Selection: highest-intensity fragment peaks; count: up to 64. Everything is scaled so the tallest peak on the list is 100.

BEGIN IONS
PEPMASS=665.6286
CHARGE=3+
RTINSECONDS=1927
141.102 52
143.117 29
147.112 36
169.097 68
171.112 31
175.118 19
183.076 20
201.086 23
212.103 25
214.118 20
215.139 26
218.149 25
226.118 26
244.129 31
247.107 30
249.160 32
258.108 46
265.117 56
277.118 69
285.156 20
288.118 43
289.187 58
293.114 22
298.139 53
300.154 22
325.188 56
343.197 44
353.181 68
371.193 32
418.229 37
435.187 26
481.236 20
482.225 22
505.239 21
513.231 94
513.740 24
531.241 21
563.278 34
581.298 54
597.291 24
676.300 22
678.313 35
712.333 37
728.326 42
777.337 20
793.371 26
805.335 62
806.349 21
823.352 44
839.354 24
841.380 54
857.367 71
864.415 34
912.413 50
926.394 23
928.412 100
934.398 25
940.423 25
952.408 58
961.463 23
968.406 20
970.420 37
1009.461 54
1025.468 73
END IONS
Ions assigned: 147.112 (y1 +K), 218.149 (y2 +A), 289.187 (y3 +A), 418.229 (y4 +E), 581.298 (y5 +Y), 728.326 (y6 +M[+15.9949]), 857.367 (y7 +E), 928.412 (y8 +A), 1025.468 (y9 +P), 513.231 (y9^2), 293.114 (b2 +EY), 823.352 (b7), 970.420 (b8 +F), 563.278 (y5-H2O), 793.371 (y7-CH4SO), 839.354 (y7-H2O), 864.415 (y8-CH4SO), 961.463 (y9-CH4SO), 481.236 (y9-CH4SO^2), 676.300 (b6-H2O), 805.335 (b7-H2O), 952.408 (b8-H2O), 265.117 (a2), 288.118 (internal TGE), 298.139 (internal PAE), 435.187 (internal TGEF)
Putative peptide: EYDKTGEFPAEM[+15.9949]YEAAK - near certain
PTMs: oxidation on M12; Calculated monoisotopic mass: 1993.8615 Da; Precursor mass error: +1.2 ppm; Matched intensity: 48%; Bond coverage: 11 of 16; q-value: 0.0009; From protein: Acyl-CoA dehydrogenase, C-terminal domain protein (HMP0721_1528, E6MHP3); Position in protein: 30-46; Taxon: Pseudoramibacter alactolyticus; Precursor neutral mass: 1993.864 Da; Residues whose order the peaks leave open: E1-Y2, D3-E7

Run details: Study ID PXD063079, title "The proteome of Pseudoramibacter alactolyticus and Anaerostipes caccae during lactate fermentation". Organisms in this study: Anaerostipes caccae and Pseudoramibacter alactolyticus. Recorded for this sample: material: cells; time: mid-exponential phase. Enzymatic digestion was performed using trypsin. Instrument = Q Exactive; fragmentation = HCD.